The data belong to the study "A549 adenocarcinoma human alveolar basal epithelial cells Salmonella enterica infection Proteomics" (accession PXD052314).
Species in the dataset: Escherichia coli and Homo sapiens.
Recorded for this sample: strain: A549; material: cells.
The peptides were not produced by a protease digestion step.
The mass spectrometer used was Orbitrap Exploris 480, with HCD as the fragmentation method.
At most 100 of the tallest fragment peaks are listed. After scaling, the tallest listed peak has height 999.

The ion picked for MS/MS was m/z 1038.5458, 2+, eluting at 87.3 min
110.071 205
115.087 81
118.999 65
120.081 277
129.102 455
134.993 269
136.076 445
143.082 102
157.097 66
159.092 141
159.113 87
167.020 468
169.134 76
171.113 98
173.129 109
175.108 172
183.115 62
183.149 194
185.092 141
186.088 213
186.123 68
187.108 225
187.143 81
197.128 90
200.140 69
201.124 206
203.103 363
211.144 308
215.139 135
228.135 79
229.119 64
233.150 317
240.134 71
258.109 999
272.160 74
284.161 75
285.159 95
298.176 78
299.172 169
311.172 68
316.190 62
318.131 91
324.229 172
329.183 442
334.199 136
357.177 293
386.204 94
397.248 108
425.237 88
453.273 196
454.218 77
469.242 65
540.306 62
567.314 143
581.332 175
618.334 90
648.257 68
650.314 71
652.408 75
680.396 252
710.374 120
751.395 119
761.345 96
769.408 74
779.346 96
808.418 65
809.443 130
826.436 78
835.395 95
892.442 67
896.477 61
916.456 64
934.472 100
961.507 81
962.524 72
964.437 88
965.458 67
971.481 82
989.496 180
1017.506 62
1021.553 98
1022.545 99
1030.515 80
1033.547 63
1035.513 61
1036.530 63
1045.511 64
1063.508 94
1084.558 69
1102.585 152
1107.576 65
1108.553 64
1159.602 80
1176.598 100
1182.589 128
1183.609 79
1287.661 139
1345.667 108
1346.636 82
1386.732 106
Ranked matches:
* AADVPLIESGTAGYLGQVTTI (very strong, 99%)
Elemental formula: C92H150N22O32; Precursor mass error: -0.8 ppm; Matched intensity: 36%; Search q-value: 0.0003; Taxon: Homo sapiens
Annotated peaks: 258.109 b3, 136.076 Imm-Y, 329.183 a4, 233.150 y2, 357.177 b4, 680.396 b7, 453.273 int PLIE, 324.229 int PLI, 299.172 int LGQ, 567.314 b6, 334.199 y3, 215.139 y2-H2O, 809.443 b8, 1182.589 b13, 1345.667 b14, 143.082 b2, 1022.545 y10, 386.204 int GQVT, 425.237 int DVPL, 115.087 a2, 652.408 a7, 1107.576 b12-H2O, 1036.530 b11-H2O, 316.190 y3-H2O, 540.306 int PLIES, 896.477 b9